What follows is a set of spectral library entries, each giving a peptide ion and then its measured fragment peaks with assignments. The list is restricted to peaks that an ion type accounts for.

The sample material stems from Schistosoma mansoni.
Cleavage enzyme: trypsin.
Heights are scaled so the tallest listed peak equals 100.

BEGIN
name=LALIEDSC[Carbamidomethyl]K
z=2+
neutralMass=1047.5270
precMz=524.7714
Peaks
mz:84.0448, ab:16, ann:immonium E-H2O
mz:84.0809, ab:47, ann:immonium K-NH3
mz:86.0968, ab:100, ann:immonium L/I
mz:88.0397, ab:5, ann:immonium D
mz:102.0552, ab:12, ann:immonium E
mz:129.1021, ab:69, ann:y1-H2O
mz:130.0861, ab:13, ann:y1-NH3
mz:147.1125, ab:24, ann:y1
mz:157.1332, ab:12, ann:a2
mz:185.1282, ab:11, ann:b2
mz:307.1427, ab:5, ann:y2
mz:394.1738, ab:6, ann:y3
mz:509.2022, ab:4, ann:y4
mz:620.2307, ab:2, ann:y5-H2O
mz:638.2432, ab:5, ann:y5
mz:751.3269, ab:5, ann:y6
mz:864.4115, ab:2, ann:y7
END
Estimated confidence: 0.99

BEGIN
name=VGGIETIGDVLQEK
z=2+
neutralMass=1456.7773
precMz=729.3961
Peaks
mz:101.0691, ab:14, ann:immonium Q
mz:102.0549, ab:22, ann:immonium E
mz:129.1020, ab:82, ann:a2
mz:130.0861, ab:17, ann:y1-NH3
mz:143.1176, ab:74, ann:int. GI-CO
mz:147.1124, ab:27, ann:y1
mz:157.0968, ab:37, ann:b2
mz:171.1125, ab:19, ann:int. GI
mz:187.1441, ab:13, ann:int. TI-CO
mz:197.1284, ab:9, ann:int. TI-H2O
mz:213.0867, ab:16, ann:int. ET-H2O
mz:213.1593, ab:9, ann:int. VL
mz:214.1183, ab:91, ann:b3
mz:215.1385, ab:11, ann:int. TI
mz:228.1337, ab:27, ann:int. GGI
mz:231.0969, ab:9, ann:int. ET
mz:242.1490, ab:15, ann:int. LQ
mz:243.1324, ab:17, ann:int. IE
mz:258.1075, ab:15, ann:int. QE
mz:258.1440, ab:24, ann:y2-H2O
mz:272.1237, ab:29, ann:int. GDV
mz:276.1548, ab:19, ann:y2
mz:286.1399, ab:17, ann:int. IGD
mz:299.2070, ab:84, ann:a4
mz:327.2036, ab:11, ann:b4
mz:357.1746, ab:13, ann:int. GGIE
mz:371.1936, ab:9, ann:int. LQE
mz:385.2083, ab:20, ann:int. IGDV
mz:387.1856, ab:54, ann:y3-NH3
mz:404.2133, ab:35, ann:y3
mz:517.2977, ab:55, ann:y4
mz:539.2811, ab:11, ann:b6-H2O
mz:616.3671, ab:41, ann:y5
mz:731.3917, ab:16, ann:y6
mz:771.3861, ab:52, ann:y7-NH3
mz:788.4141, ab:100, ann:y7
mz:901.4973, ab:35, ann:y8
mz:1002.5450, ab:49, ann:y9
mz:1113.5770, ab:12, ann:y10-H2O
mz:1114.5699, ab:15, ann:y10-NH3
mz:1131.5898, ab:40, ann:y10
END
Estimated confidence: 0.99

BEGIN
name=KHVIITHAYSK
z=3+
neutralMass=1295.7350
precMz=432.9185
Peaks
mz:101.1076, ab:4, ann:a1
mz:110.0712, ab:100, ann:immonium H
mz:129.1023, ab:59, ann:y1-H2O
mz:130.0861, ab:18, ann:y1-NH3
mz:136.0758, ab:13, ann:immonium Y
mz:147.1128, ab:20, ann:y1
mz:185.1647, ab:14, ann:int. VI-CO
mz:187.1440, ab:11, ann:int. IT-CO
mz:209.1042, ab:8, ann:int. HA
mz:209.1390, ab:25, ann:int. HV-CO
mz:213.1590, ab:5, ann:int. VI
mz:215.1387, ab:3, ann:int. IT
mz:234.1446, ab:16, ann:y2
mz:237.1339, ab:17, ann:int. HV
mz:239.1133, ab:7, ann:int. TH
mz:249.1349, ab:5, ann:b2-NH3
mz:266.1606, ab:4, ann:b2
mz:310.1505, ab:9, ann:int. THA
mz:347.2204, ab:3, ann:b3-H2O
mz:350.2192, ab:5, ann:int. HVI
mz:352.1982, ab:4, ann:int. ITH
mz:365.2286, ab:3, ann:b3
mz:397.2081, ab:9, ann:y3
mz:423.2358, ab:4, ann:int. ITHA
mz:468.2444, ab:14, ann:y4
mz:587.2882, ab:4, ann:y5-H2O
mz:605.3047, ab:17, ann:y5
mz:706.3527, ab:9, ann:y6
mz:819.4370, ab:8, ann:y7
mz:932.5104, ab:5, ann:y8
mz:1168.6348, ab:4, ann:y10
END
Estimated confidence: 0.99

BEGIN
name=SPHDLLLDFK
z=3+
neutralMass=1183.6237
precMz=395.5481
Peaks
mz:84.0809, ab:15, ann:immonium K-NH3
mz:86.0969, ab:100, ann:immonium L/I
mz:110.0712, ab:26, ann:immonium H
mz:120.0809, ab:22, ann:immonium F
mz:129.1021, ab:15, ann:y1-H2O
mz:130.0863, ab:8, ann:y1-NH3
mz:147.1126, ab:14, ann:y1
mz:199.1803, ab:7, ann:int. LL-CO
mz:227.1744, ab:4, ann:int. LL
mz:235.1165, ab:4, ann:int. PH
mz:253.0932, ab:10, ann:int. HD
mz:294.1805, ab:17, ann:y2
mz:304.1392, ab:3, ann:b3-H2O
mz:350.1456, ab:3, ann:int. PHD
mz:366.1766, ab:3, ann:int. HDL
mz:409.2074, ab:5, ann:y3
mz:437.1760, ab:7, ann:b4
mz:522.2892, ab:5, ann:y4
mz:550.2578, ab:4, ann:b5
END
Estimated confidence: 0.99